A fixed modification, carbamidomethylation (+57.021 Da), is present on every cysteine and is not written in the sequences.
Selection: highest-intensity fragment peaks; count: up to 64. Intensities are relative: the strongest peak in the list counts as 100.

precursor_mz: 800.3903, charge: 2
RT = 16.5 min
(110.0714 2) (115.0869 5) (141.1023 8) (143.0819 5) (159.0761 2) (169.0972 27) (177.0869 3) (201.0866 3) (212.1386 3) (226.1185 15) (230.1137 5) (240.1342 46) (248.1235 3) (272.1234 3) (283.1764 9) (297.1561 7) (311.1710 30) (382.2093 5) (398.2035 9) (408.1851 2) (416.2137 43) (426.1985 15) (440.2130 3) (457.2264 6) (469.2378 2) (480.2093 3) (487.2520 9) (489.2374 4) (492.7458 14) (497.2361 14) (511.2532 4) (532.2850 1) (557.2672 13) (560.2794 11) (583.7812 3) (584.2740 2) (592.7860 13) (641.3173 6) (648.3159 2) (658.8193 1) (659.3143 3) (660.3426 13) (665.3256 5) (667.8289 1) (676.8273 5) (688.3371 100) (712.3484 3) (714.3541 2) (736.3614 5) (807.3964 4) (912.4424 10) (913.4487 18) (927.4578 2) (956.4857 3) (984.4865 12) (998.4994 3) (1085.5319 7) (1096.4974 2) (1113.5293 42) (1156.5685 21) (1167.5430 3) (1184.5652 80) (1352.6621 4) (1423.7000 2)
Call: RSSSAAQPQAEAPAAAS
Certainty: 0.99
PTMs: none; Formula: C64H106N22O26; Error: +0.7 ppm; Cleavages seen: 10 of 16; Species: Frankia alni; Neutral mass: 1598.766 Da
Ion assignments: 115.0869 AA-CO internal; 141.1023 AP-CO internal; 143.0819 AA internal; 159.0761 y2-H2O; 169.0972 AP internal; 177.0869 y2; 201.0866 AE internal; 226.1185 QP internal; 230.1137 y3-H2O; 240.1342 APA internal; 248.1235 y3; 272.1234 AEA internal; 297.1561 AQP internal; 311.1710 APAA internal; 398.2035 y5-H2O; 416.2137 y5; 426.1985 PQAE internal; 457.2264 b9++; 469.2378 y6-H2O; 487.2520 y6; 489.2374 b5; 492.7458 b10++; 497.2361 PQAEA internal; 532.2850 a6; 557.2672 b11++; 560.2794 b6; 583.7812 b12-H2O++; 584.2740 b12-NH3++; 592.7860 b12++; 641.3173 b13++; 660.3426 a7; 667.8289 b14-H2O++; 676.8273 b14++; 688.3371 b7; 712.3484 b15++; 912.4424 y10; 913.4487 b9; 956.4857 a10; 984.4865 b10; 1085.5319 a11; 1096.4974 b11-NH3; 1113.5293 b11; 1156.5685 a12; 1167.5430 b12-NH3; 1184.5652 b12; 1352.6621 b14; 1423.7000 b15

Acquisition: The specimen is from Frankia alni ACN14a. Proteolysis was carried out with trypsin. Instrument used: Q Exactive.